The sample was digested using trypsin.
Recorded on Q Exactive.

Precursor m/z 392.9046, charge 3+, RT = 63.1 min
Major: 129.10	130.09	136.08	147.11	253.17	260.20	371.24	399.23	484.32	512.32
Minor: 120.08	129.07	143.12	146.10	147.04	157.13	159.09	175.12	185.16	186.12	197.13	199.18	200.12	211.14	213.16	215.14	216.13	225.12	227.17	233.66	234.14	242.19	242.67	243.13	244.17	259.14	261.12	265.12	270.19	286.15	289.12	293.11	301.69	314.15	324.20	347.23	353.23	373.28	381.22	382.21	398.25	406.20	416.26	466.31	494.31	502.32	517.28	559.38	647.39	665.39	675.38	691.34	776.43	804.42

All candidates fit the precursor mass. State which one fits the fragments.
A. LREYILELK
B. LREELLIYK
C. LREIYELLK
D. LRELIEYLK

Final answer: C, LREIYELLK.

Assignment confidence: 0.99
Matched peaks:
  147.11 y1+
  260.20 y2+
  373.28 y3+
  502.32 y4+
  665.39 y5+
  270.19 b2+
  399.23 b3+
  200.12 b3++
  512.32 b4+
  675.38 b5+
  804.42 b6+
  129.10 y1-H2O+
  130.09 y1-NH3+
  242.19 y2-H2O+
  253.17 b2-NH3+
  381.22 b3-H2O+
  382.21 b3-NH3+
  494.31 b4-H2O+
  371.24 a3+
  484.32 a4+
  647.39 a5+
  776.43 a6+
  199.18 int. LL-CO
  215.14 int. EI-CO
  225.12 int. EI-H2O
  227.17 int. LL
  243.13 int. EI
  265.12 int. YE-CO
  286.15 int. RE
  293.11 int. YE
  406.20 int. EIY
  136.08 Y immonium